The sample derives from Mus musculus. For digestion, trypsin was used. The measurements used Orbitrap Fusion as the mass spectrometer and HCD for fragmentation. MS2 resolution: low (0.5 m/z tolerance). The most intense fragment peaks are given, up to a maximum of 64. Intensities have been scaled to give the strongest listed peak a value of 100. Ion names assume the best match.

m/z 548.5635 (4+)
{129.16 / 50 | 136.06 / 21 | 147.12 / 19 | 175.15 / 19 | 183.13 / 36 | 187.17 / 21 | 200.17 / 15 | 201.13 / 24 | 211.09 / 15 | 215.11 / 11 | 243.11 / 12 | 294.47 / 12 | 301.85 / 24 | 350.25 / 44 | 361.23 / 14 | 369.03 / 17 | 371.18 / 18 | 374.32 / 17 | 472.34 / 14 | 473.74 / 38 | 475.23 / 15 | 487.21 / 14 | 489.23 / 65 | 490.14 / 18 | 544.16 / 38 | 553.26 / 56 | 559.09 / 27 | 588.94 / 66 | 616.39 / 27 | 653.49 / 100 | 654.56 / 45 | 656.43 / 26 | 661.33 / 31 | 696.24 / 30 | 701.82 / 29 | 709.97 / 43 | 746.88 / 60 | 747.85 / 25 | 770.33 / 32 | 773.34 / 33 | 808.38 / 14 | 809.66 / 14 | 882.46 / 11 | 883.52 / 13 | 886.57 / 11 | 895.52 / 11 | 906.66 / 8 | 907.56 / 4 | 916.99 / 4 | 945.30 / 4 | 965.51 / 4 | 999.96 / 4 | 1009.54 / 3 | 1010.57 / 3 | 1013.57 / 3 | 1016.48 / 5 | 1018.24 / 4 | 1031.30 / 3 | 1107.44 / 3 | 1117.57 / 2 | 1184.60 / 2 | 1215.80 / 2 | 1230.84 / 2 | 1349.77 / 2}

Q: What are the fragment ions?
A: 175.15 is y1 +R | 361.23 is y3 +VS | 489.23 is y4 +Q | 301.85 is y5²⁺ +I | 350.25 is y6²⁺ +P | 553.26 is y9²⁺ +LRH | 588.94 is y10²⁺ +A | 653.49 is y11²⁺ +E | 709.97 is y12²⁺ +L | 473.74 is y12³⁺ | 294.47 is b5²⁺ | 773.34 is b7 +SV | 886.57 is b8 +L | 746.88 is b13²⁺ | 965.51 is b17²⁺ | 1009.54 is b18²⁺ +S | 999.96 is b18-H2O²⁺ | 490.14 is y4 isotope

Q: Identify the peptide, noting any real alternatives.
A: ETSRISVLEALRHPIQVSR [99%]

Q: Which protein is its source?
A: ATPase family AAA domain-containing protein 3A (Atad3a, Q925I1), residues 286 to 304.

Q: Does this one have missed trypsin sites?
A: It contains 2, located after R4 and R12.